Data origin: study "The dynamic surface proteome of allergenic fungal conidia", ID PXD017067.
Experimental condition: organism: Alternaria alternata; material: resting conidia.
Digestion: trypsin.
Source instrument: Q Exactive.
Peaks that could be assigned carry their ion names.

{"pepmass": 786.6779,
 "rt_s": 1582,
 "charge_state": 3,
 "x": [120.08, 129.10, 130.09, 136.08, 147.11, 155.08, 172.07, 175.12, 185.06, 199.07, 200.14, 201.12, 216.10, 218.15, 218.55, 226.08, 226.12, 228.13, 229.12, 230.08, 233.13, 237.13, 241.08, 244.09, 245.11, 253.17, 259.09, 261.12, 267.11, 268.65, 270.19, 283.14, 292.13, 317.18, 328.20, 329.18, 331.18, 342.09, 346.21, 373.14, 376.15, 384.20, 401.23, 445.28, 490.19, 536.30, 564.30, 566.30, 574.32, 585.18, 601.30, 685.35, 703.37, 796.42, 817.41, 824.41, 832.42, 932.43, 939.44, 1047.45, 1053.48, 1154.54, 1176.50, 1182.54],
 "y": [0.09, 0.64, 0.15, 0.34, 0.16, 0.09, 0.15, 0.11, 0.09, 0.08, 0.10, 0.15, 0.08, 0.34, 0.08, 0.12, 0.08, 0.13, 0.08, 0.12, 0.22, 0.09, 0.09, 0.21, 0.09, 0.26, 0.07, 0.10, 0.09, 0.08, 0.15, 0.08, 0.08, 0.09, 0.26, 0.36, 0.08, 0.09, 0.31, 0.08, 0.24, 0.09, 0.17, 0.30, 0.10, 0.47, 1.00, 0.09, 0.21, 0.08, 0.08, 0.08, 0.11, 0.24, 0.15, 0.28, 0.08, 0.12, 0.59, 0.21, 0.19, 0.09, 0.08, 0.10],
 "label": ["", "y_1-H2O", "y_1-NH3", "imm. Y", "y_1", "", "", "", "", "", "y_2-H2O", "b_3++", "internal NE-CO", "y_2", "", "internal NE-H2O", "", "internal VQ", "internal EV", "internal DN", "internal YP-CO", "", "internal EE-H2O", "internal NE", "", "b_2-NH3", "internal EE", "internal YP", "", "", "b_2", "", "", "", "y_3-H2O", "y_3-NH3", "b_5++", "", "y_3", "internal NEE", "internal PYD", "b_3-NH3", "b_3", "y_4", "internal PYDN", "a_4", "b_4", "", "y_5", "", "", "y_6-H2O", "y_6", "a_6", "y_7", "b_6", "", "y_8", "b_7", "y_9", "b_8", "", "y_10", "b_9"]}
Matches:
1) LRMYPYDNEEDDNEEVQAK: almost certain, 99%
Modifications: none; Molecular formula: C99H148N26O39S; Matched intensity: 83%; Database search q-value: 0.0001; Specificity: one end was not made by the enzyme